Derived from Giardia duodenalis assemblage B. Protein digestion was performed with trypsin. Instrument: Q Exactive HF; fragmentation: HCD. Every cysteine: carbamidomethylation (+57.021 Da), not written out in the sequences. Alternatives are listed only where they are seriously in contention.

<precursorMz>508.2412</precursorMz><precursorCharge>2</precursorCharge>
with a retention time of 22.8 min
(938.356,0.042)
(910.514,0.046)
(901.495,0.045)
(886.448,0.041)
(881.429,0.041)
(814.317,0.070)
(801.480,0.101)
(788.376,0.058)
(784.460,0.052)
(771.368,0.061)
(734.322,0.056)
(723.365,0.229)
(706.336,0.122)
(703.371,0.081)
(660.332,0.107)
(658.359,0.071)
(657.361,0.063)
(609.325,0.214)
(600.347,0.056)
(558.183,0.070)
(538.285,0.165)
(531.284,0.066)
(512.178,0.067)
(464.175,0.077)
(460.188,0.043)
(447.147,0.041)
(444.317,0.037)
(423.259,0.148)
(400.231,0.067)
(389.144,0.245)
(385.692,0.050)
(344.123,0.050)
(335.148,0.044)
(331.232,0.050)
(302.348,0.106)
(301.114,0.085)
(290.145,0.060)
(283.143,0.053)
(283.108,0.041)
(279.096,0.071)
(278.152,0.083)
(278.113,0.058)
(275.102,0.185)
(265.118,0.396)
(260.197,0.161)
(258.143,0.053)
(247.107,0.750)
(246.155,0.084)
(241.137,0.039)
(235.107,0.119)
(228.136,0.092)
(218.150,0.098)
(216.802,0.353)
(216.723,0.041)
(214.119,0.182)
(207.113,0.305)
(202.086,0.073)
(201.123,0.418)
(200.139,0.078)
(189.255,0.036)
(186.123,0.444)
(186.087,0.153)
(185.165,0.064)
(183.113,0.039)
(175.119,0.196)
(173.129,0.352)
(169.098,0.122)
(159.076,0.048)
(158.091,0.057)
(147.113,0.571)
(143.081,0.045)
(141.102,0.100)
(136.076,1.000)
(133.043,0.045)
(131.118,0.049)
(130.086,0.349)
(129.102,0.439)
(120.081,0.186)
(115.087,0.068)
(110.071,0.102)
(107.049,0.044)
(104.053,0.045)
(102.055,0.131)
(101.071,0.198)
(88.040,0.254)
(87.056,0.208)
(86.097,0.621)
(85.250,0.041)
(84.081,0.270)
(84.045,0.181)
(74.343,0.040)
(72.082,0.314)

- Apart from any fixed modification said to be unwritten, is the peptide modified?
  No, none.

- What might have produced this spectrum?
  EYNADYLK
Posterior probability: 99%
Other candidates: none close

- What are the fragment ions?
  84.045 imm. E-H2O, 84.081 imm. K-NH3, 86.097 imm. L/I, 87.056 imm. N, 88.040 imm. D, 102.055 a1, 129.102 y1-H2O, 130.086 y1-NH3, 136.076 imm. Y, 147.113 y1, 260.197 y2, 265.118 a2, 275.102 b2-H2O, 301.114 int. NAD, 389.144 b3-H2O, 423.259 y3, 460.188 b4-H2O, 464.175 int. YNAD, 538.285 y4, 609.325 y5, 706.336 y6-NH3, 723.365 y6

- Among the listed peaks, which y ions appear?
  y1, y2, y3, y4, y5 and y6.

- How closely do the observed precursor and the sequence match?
  The deviation from the calculated m/z of 508.2402 is +2.0 ppm.